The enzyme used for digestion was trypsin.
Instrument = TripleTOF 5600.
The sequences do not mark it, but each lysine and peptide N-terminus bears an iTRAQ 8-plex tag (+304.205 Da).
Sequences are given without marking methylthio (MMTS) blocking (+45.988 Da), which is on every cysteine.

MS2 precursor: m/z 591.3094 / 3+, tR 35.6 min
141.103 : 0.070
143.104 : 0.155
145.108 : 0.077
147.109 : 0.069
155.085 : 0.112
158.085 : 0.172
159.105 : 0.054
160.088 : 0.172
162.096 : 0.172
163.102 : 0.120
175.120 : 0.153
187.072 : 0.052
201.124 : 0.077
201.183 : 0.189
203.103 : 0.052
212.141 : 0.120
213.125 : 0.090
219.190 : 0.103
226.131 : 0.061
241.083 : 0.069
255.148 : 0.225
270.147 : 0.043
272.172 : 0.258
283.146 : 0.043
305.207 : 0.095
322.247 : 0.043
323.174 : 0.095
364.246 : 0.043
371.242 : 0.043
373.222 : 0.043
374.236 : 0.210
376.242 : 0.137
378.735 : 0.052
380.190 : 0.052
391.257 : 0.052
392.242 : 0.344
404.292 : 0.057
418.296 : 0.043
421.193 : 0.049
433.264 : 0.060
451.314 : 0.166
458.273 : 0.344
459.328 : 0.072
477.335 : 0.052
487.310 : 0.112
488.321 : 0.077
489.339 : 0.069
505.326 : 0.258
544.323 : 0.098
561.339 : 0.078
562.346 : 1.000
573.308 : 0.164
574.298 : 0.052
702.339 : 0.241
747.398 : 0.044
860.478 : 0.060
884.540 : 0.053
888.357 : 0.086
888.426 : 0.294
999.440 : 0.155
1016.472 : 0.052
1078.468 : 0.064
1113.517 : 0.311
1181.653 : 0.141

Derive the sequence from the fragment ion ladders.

A neutral mass of 1770.906 Da follows from the precursor at m/z 591.3094 with charge 3+.

From a start of water plus a proton (19.018), the y ions read from the C-terminal end:
y1 175.120: +156.102 = R
y2 272.172: +97.052 = P
y3 371.242: +99.070 = V
y4 458.273: +87.031 = S
y5 573.308: +115.035 = D
y6 702.339: +129.031 = E
y? 1016.472: +314.133 = a gap consistent with Q + W
y? 1113.517: +97.045 = P
Final y -> MH+: 658.40 = a gap of unknown composition

b-ion ladder, read starting at the N-terminus, from a single proton (1.007):
b1 392.242: +391.235 = S with the terminal +304.21
b2 505.326: +113.084 = L/I
b3 562.346: +57.020 = G

The complement of y 1113.517 lies 97.06 from b 562.346: P

These steps get as far as SLGPP{314.133}EDSVPR, leaving the gaps open. L is written for L/I.

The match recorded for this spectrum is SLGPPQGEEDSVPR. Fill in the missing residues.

314.133 Da is QGE, whose residues add up to 314.123.
Calculated mass 1770.905 Da; observed 1770.906 Da.

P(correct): 99%
Fragment ions: {"y1": 175.120, "int(GE)": 187.072, "y2-NH3": 255.148, "y2": 272.172, "int(PPQ)": 323.174, "a1": 364.246, "y3": 371.242, "int(GPPQ)": 380.190, "b1": 392.242, "y4": 458.273, "a2": 477.335, "b2-H2O": 487.310, "b2": 505.326, "b3": 562.346, "y5": 573.308, "y6": 702.339, "y9-NH3": 999.440, "y9": 1016.472, "y10": 1113.517}